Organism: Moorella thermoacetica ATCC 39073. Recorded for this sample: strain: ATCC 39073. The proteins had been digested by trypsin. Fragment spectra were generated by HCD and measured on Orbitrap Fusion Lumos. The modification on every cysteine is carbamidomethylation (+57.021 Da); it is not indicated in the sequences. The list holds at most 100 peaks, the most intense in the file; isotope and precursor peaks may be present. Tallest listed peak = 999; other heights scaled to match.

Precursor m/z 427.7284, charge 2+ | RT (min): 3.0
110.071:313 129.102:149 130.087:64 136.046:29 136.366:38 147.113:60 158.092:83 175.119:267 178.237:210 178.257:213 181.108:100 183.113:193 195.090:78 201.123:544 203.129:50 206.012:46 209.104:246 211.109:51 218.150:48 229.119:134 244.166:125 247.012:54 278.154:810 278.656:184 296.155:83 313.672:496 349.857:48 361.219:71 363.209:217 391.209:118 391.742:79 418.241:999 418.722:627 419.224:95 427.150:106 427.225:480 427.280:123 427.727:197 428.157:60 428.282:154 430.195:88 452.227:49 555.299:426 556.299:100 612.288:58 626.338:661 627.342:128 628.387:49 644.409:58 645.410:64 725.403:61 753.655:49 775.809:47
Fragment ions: y1 +R at 175.12, y3 +SV at 361.22, y4 +G at 418.24, y5 +H at 555.30, y5++ at 278.15, y6 +A at 626.34, y6++ at 313.67, y7 +V at 725.40, y7++ at 363.21, b2 +EV at 229.12, y1-NH3 at 158.09, b2-H2O at 211.11, a2 at 201.12, precursor-H2O++ at 418.72, precursor++ at 427.73, internal AH-CO at 181.11, internal HG at 195.09, internal AH at 209.10, imm H at 110.07, y5++ M+1 at 278.66, precursor-H2O++ M+1 at 419.22, y5 M+1 at 556.30, y6 M+1 at 627.34
Candidate sequences:
  EVAHGSVR	0.99
Modifications: none
Chemical formula: C35H59N13O12
Monoisotopic mass: 853.4406 Da
Share of listed intensity explained: 70%
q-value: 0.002
Neutral mass: 853.442 Da
Peptide ends: one end was not made by the enzyme
Order not fixed by the main ion series: S6-V7